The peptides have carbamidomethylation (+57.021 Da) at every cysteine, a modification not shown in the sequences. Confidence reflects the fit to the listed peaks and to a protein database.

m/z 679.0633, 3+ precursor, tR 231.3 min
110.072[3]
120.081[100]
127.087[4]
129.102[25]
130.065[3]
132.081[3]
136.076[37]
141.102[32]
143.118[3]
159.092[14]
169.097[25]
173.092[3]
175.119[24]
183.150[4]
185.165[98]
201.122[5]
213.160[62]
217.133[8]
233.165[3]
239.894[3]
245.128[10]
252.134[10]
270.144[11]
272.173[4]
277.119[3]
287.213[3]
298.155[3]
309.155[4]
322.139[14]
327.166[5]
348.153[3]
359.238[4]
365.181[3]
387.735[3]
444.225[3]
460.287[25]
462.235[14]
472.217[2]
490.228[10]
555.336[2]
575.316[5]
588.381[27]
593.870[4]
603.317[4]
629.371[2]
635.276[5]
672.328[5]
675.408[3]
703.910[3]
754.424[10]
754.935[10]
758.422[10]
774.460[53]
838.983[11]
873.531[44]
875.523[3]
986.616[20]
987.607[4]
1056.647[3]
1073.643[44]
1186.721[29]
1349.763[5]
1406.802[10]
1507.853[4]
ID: VLFPATGYLSIVWKTLAR
Certainty: firm, 99%
Elemental formula: C99H155N23O23
Monoisotopic mass: 2034.1666 Da
Mass error: +0.7 ppm
Share of listed intensity explained: 84%
Bond coverage: 13 of 17
Protein's organism: Homo sapiens
Precursor neutral mass: 2034.168 Da
Peak annotations: 120.081 (immonium F) | 136.076 (immonium Y) | 141.102 (int(PA-CO)) | 159.092 (immonium W) | 169.097 (int(PA)) | 173.092 (int(AT)) | 175.119 (y(1)) | 185.165 (a(2)) | 201.122 (int(LS)) | 213.160 (b(2)) | 217.133 (int(FP-CO)) | 245.128 (int(FP)) | 252.134 (int(PAT-H2O)) | 270.144 (int(PAT)) | 322.139 (int(TGY)) | 327.166 (int(PATG)) | 359.238 (y(3)) | 387.735 (y(6)²⁺) | 460.287 (y(4)) | 490.228 (int(PATGY)) | 588.381 (y(5)) | 593.870 (y(10)²⁺) | 603.317 (int(PATGYL)) | 629.371 (b(6)) | 675.408 (y(11)²⁺) | 703.910 (y(12)²⁺) | 754.424 (y(13)²⁺) | 774.460 (y(6)) | 838.983 (b(15)²⁺) | 873.531 (y(7)) | 986.616 (y(8)) | 1073.643 (y(9)) | 1186.721 (y(10)) | 1406.802 (y(12)) | 1507.853 (y(13))

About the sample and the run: Sample organism: Homo sapiens. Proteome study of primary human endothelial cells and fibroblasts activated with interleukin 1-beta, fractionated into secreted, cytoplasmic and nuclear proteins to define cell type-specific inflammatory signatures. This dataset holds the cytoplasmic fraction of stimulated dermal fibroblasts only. The sample: material: primary fibroblasts; treatment: interleukin 1-beta; extract: cytoplasmic fraction; method: Q Exactive, data-dependent, label-free. Proteins were digested with trypsin. Ions fragmented via HCD.